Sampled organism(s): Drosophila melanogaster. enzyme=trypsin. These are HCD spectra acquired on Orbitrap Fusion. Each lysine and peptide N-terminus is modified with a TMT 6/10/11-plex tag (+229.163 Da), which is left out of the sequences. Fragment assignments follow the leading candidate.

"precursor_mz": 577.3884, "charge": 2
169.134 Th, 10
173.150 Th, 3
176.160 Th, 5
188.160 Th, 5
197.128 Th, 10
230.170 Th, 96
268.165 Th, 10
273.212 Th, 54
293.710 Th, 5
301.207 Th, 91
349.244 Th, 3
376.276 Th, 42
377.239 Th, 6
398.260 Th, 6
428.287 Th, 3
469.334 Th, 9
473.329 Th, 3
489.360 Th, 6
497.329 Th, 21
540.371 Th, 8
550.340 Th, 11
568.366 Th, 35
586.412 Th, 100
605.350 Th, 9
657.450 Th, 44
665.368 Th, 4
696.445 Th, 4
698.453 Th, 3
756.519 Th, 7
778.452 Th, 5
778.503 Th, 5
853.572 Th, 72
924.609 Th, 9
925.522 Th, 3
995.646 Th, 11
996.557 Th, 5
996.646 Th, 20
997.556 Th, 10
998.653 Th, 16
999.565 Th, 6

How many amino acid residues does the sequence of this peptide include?
It contains 7 residues.

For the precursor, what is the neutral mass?
Neutral mass: 1152.762 Da; formula: (m/z − 1.00728) × 2.

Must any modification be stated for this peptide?
No, none.

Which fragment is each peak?
internal-PV-CO 169.134 | internal-PV 197.128 | tag ion 230.170 | internal-PVA 268.165 | a1 273.212 | b1 301.207 | y1 376.276 | b2 398.260 | a3 469.334 | y2 489.360 | b3 497.329 | a4 540.371 | b4 568.366 | y3 586.412 | y4 657.450 | y5 756.519 | b6 778.503 | y6 853.572

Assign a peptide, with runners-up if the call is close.
APVAPIK 99%